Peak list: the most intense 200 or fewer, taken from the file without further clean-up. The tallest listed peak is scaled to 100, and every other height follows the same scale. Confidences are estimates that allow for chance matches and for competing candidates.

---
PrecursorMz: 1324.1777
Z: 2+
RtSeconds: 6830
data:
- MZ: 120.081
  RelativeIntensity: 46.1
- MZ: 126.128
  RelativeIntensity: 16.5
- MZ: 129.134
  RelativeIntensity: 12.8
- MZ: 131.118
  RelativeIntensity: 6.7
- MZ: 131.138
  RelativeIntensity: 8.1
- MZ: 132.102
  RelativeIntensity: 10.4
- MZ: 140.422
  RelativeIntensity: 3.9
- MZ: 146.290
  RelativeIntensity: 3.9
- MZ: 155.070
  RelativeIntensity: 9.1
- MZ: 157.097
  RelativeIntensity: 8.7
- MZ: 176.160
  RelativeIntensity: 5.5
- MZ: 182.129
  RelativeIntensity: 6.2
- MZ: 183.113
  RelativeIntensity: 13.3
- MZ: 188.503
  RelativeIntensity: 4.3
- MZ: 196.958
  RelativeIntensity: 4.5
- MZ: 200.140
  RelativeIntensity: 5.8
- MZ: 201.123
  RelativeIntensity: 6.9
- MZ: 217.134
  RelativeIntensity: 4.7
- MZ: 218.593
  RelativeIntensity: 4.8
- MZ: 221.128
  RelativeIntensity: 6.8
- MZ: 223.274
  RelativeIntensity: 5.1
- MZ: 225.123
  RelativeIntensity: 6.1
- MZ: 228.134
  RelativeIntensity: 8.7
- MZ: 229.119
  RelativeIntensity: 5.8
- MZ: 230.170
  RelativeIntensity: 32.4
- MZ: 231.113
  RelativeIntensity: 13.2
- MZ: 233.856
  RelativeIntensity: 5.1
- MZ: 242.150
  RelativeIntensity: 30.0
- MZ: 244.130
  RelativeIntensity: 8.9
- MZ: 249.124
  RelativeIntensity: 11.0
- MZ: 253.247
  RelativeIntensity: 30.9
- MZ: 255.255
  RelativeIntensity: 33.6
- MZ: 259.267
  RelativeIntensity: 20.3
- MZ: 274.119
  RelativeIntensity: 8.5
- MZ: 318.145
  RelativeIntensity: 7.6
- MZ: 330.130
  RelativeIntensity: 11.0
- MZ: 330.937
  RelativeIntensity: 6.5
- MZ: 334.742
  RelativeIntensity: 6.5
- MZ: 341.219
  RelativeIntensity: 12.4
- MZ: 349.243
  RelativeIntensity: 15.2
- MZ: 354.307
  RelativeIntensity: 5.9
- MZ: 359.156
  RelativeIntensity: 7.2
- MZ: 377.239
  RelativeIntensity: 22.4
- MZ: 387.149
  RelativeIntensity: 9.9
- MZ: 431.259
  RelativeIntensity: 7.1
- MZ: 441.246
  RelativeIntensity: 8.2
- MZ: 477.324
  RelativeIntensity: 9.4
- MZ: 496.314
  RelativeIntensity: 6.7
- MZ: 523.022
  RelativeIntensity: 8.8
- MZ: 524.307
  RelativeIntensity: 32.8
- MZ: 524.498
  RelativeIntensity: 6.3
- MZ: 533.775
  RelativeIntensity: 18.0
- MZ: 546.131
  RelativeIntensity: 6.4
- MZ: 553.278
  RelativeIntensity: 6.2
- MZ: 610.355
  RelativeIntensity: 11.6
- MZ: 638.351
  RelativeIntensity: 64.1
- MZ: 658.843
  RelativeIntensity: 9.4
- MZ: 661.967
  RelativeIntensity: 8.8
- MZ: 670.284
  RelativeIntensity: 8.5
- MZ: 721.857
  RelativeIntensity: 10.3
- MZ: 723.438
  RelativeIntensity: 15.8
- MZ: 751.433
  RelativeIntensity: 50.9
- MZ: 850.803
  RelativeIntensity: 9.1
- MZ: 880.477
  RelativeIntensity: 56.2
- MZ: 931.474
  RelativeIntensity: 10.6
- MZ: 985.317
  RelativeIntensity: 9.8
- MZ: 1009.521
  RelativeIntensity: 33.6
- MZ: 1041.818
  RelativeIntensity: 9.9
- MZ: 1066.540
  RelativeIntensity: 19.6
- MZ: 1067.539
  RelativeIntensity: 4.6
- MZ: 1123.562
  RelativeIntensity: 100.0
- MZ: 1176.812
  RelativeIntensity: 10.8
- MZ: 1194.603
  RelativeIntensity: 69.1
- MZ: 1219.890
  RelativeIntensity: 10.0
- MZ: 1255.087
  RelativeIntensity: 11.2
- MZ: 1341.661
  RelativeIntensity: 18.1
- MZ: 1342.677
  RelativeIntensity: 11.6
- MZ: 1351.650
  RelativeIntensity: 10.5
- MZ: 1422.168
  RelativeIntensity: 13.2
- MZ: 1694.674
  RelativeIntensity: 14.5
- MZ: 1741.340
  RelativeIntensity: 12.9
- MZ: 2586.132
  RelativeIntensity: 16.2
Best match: (+229.16)-FFNLEEGGAFTFSGVDDILQVL
Match confidence: 99%
Also possible: none close
Molecular formula: C121[13C]4H184N25[15N]O37; Intensity explained: 64%; Backbone bonds with an ion: 11 of 21; Protein match: Glutaredoxin-dependent peroxiredoxin (KIW84_031438, A0A9D5AXF8); Protein's organism: Pisum sativum; Observed mass: 2646.341 Da; Residues the ladder does not order: T11-V21
Annotated peaks: [(120.081, "immonium F"), (126.128, "reporter"), (129.134, "reporter"), (131.138, "reporter"), (132.102, "y1"), (157.097, "internal GV"), (200.140, "internal NL-CO"), (201.123, "internal DI-CO"), (221.128, "internal FT-CO"), (228.134, "internal NL"), (229.119, "internal DI"), (230.170, "cleaved tag"), (231.113, "internal FT-H2O"), (242.150, "internal LQ"), (244.130, "internal SGV"), (249.124, "internal FT"), (330.130, "internal VDD"), (341.219, "y3-H2O"), (349.243, "a1"), (359.156, "internal SGVD"), (377.239, "b1"), (387.149, "internal GVDD"), (496.314, "a2"), (524.307, "b2"), (610.355, "a3"), (638.351, "b3"), (723.438, "a4"), (751.433, "b4"), (880.477, "b5"), (1009.521, "b6"), (1066.540, "b7"), (1067.539, "b7 iso1"), (1123.562, "b8"), (1194.603, "b9"), (1341.661, "b10"), (1342.677, "b10 iso1")]

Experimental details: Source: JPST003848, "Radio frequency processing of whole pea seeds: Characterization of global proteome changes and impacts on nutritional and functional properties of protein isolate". organism=Lathyrus oleraceus subsp. oleraceus. Sample conditions: material: seed protein isolate. Proteins were proteolysed with trypsin. MS instrument: Q Exactive.